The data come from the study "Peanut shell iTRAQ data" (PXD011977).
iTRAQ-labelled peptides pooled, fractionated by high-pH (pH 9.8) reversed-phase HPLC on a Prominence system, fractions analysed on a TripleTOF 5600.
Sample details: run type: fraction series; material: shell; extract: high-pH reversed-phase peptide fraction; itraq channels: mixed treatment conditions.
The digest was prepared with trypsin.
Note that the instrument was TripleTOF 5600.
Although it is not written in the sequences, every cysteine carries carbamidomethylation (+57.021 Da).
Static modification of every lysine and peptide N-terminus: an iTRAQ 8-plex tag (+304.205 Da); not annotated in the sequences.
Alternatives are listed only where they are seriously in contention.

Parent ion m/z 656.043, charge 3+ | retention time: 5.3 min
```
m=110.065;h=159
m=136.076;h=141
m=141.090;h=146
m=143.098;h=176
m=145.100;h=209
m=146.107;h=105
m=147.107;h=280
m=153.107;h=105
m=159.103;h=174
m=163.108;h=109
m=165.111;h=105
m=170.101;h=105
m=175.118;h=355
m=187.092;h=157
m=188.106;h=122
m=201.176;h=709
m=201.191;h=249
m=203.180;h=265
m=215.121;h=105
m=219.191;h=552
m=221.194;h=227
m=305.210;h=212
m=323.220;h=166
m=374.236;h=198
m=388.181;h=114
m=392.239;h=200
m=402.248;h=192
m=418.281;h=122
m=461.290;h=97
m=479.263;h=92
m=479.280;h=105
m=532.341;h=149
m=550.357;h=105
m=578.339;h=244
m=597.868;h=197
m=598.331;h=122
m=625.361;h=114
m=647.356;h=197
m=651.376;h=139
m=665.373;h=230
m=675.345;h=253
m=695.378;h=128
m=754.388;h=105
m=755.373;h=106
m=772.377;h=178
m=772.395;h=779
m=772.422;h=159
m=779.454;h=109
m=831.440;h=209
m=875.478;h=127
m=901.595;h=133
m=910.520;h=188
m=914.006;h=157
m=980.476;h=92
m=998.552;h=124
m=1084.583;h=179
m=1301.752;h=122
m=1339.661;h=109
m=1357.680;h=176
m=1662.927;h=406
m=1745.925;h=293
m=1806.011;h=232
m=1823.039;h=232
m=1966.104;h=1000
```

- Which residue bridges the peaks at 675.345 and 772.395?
  The separation is 97.050, consistent with proline (P) at residue mass 97.053.

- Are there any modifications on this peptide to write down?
  No modifications to list.

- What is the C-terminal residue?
  Arginine (R)

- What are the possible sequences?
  {"SSVSPKPSGENLR": "99%"}

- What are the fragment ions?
  175.118 y1+ | 305.210 intact tag | 392.239 b1+ | 402.248 y3+ | 479.280 b2+ | 550.357 a3+ | 578.339 b3+ | 597.868 b6++ | 647.356 b4-H2O+ | 651.376 y9++ | 665.373 b4+ | 675.345 y6+ | 754.388 y7-H2O+ | 755.373 y7-NH3+ | 772.395 y7+ | 831.440 b11-NH3++ | 1301.752 y9+ | 1966.104 precursor+